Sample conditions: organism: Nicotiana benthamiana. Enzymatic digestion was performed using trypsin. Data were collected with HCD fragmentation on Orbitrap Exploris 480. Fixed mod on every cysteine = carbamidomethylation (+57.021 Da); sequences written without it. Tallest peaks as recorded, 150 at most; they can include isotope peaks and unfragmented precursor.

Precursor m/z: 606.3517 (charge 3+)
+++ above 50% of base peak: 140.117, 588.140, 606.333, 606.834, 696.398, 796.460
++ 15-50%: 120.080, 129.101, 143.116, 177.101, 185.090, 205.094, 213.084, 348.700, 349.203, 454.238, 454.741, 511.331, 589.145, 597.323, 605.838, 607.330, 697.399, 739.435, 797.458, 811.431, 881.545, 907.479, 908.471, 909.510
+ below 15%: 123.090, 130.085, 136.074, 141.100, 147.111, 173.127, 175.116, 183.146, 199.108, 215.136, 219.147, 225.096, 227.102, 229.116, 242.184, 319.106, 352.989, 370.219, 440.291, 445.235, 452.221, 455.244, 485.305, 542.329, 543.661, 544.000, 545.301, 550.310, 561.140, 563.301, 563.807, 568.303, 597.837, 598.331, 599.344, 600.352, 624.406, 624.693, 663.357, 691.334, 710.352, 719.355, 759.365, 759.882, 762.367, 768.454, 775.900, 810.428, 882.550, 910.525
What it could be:
1) RLVAAIDGLPDPGGPQLK [90%]
Formula: C81H137N23O24
Share of listed intensity explained: 40%
Bonds covered: 12 of 17
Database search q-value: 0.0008
Residues whose order the peaks leave open: R1-A4, P15-L17
Explained peaks: y_7+ 696.398, b_8+ 796.460, y_9+ 908.471, y_7+ iso1 697.399, y_7++ 348.700, y_9++ 454.741, y_1-H2O+ 129.101, b_8+ iso1 797.458, b_5+ 511.331, y_12++ 597.323, b_7+ 739.435, y_7++ iso1 349.203, y_8+ 811.431, y_1+ 147.111, y_6+ 599.344, y_2-H2O+ 242.184, b_6+ 624.406, y_5+ 542.329, y_1-NH3+ 130.085, b_7++ 370.219, y_9++ iso1 455.244, y_6+ iso1 600.352, y_4+ 485.305, b_4+ 440.291